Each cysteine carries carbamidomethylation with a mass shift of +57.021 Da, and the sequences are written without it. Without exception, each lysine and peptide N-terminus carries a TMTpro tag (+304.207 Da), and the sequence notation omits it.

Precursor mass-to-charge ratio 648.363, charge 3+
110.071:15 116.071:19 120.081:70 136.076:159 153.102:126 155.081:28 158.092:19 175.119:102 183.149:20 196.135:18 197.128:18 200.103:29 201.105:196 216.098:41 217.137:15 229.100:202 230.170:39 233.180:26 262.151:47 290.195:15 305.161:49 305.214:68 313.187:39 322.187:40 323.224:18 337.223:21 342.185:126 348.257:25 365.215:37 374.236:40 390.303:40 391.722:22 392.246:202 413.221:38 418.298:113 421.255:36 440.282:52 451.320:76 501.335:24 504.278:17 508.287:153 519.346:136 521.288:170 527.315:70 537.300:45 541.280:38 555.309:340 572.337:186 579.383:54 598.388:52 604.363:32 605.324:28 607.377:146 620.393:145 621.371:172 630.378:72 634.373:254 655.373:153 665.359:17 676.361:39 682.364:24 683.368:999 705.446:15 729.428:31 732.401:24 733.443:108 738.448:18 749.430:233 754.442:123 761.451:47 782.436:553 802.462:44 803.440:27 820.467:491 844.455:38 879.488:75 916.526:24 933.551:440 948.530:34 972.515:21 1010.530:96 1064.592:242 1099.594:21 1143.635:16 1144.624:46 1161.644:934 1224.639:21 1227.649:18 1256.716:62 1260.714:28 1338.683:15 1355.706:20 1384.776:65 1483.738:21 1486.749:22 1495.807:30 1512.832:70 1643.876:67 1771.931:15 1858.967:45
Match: SYQVPMLAQLSVFR (secure)
Theoretical neutral mass: 1942.0671 Da
Protein: Glia-derived nexin (Serpine2, P07092)
Protein positions: 214-227
Order not fixed by the main ion series: none
Fragment annotation: 120.081 [imm(F)], 136.076 [imm(Y)], 158.092 [y1-NH3], 175.119 [y1], 197.128 [int. VP], 200.103 [int. AQ], 201.105 [int. PM-CO], 229.100 [int. PM], 305.161 [y2-NH3], 305.214 [whole tag], 313.187 [int. LAQ], 322.187 [y2], 342.185 [int. PML], 392.246 [b1], 413.221 [int. PMLA], 421.255 [y3], 508.287 [y4], 527.315 [a2], 537.300 [b2-H2O], 541.280 [int. PMLAQ], 555.309 [b2], 621.371 [y5], 655.373 [a3], 665.359 [b3-H2O], 683.368 [b3], 732.401 [y6-NH3], 749.430 [y6], 754.442 [a4], 782.436 [b4], 802.462 [y7-H2O], 803.440 [y7-NH3], 820.467 [y7], 879.488 [b5], 916.526 [y8-NH3], 933.551 [y8], 1010.530 [b6], 1064.592 [y9], 1143.635 [y10-H2O], 1144.624 [y10-NH3], 1161.644 [y10], 1260.714 [y11]

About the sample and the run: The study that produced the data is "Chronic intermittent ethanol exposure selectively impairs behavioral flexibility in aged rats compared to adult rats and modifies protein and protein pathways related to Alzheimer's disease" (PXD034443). The sample originates from Rattus norvegicus. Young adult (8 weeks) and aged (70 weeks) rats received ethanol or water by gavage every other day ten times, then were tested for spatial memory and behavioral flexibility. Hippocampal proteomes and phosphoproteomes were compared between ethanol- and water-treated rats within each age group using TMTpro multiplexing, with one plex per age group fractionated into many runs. Sample conditions: material: hippocampus; time: aged (70 weeks old at start); tmt mix: ethanol gavage and water gavage rats; fraction: 21. Digestion of the proteins employed trypsin. Instrument: Q Exactive HF.